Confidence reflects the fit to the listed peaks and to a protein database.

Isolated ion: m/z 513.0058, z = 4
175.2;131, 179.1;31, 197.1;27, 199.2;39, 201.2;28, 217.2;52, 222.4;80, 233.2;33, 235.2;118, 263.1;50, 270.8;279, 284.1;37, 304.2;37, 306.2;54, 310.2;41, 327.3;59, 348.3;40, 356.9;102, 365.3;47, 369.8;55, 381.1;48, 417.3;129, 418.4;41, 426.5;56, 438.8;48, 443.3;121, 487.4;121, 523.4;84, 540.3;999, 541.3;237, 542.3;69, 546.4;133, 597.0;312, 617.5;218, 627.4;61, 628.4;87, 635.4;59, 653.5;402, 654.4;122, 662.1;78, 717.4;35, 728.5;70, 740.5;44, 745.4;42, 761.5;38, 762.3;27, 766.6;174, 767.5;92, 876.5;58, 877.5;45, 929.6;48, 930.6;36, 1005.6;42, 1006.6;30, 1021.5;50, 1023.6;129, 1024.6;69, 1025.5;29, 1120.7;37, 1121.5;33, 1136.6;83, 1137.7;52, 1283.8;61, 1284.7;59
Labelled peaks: 540.3 y4, 653.5 y5, 270.8 y4++, 541.3 y4 M+1, 766.6 y6, 175.2 y1, 1023.6 b9, 654.4 y5 M+1, 443.3 y3, 235.2 a2, 767.5 y6 M+1, 222.4 y3++, 1024.6 b9 M+1, 1283.8 b11, 627.4 b5, 327.3 y5++, 1284.7 b11 M+1, 306.2 y2, 263.1 b2, 929.6 y7, 740.5 b6, 1005.6 b9-H2O, 1120.7 b10, 930.6 y7 M+1, 1121.5 b10 M+1, 1006.6 b9-H2O M+1
Proposed peptide: FDVHQLAN(-nh3)DPYLLPHMR [50%] or FDVHQ(-nh3)LANDPYLLPHMR [15%]
Measured neutral mass: 2047.994 Da

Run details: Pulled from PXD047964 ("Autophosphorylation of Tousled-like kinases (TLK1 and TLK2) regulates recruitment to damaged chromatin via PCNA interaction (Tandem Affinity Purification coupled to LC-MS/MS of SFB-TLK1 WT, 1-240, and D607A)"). Sample: Homo sapiens. Sample conditions: strain: HEK293T; material: cells; treatment: tandem affinity purification with SFB-TLK1 bait; extract: streptavidin and S-protein affinity purified complexes. Proteins were proteolysed with trypsin. The data come from Orbitrap Fusion Lumos. Fragment masses are of low resolution, good to about 0.5 m/z.